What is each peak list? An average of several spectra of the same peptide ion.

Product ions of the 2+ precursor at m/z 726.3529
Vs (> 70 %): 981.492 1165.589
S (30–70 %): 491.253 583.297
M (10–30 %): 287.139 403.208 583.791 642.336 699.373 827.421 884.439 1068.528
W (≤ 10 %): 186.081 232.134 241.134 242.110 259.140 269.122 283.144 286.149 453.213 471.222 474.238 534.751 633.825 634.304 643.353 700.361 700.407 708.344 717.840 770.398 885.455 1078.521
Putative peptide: GGATPSPGGAGPAAGNGR, probability 0.99
Modified residues: none; Cleavages seen: 11 of 17; Residues the ladder does not order: G1-A3, P12-A13, G15-R18
Labelled peaks: {"a4": 259.140, "b4-H2O": 269.122, "internal PGGA": 283.144, "b4": 287.139, "y4": 403.208, "b6-H2O": 453.213, "b6": 471.222, "y5": 474.238, "y12^2": 491.253, "y14^2": 583.297, "y14^2 isotope": 583.791, "y15^2": 633.825, "y7": 642.336, "y8": 699.373, "p-NH3^2": 717.840, "y9": 770.398, "y10": 827.421, "y11": 884.439, "y11 isotope": 885.455, "y12": 981.492, "y13": 1068.528, "y14": 1165.589}

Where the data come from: The sample was taken from Zea mays. The fragmentation method was CID.